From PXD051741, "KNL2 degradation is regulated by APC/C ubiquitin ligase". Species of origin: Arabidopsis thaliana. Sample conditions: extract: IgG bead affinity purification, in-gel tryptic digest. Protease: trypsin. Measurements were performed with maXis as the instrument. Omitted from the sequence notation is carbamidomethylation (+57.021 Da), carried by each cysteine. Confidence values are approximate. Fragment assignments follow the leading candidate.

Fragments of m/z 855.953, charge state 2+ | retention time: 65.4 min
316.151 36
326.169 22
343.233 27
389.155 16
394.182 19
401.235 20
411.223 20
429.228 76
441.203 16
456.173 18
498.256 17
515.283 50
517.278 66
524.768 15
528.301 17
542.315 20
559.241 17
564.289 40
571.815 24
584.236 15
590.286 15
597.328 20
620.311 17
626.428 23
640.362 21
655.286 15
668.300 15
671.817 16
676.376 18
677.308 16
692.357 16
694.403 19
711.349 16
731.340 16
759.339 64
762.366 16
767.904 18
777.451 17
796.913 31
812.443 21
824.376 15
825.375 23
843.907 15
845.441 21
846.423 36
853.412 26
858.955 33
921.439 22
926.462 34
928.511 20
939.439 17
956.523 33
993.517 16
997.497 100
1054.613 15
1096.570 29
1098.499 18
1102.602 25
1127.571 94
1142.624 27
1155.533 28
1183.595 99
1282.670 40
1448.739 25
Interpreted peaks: {"316.151": "b3+", "343.233": "y3+", "411.223": "b4-H2O+", "429.228": "b4+", "528.301": "b5+", "597.328": "b6-H2O+", "926.462": "y8+", "997.497": "y9+", "1096.570": "y10+", "1183.595": "y11+", "1282.670": "y12+"}
Assignment: VDTLVSVAESFGYPVK
Conf.: very likely
Not ruled out: none in contention
Elemental formula: C79H123N17O25 | Monoisotopic mass: 1709.8876 Da | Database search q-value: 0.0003 | Order not fixed by the main ion series: V1-T3, E9-Y13, P14-K16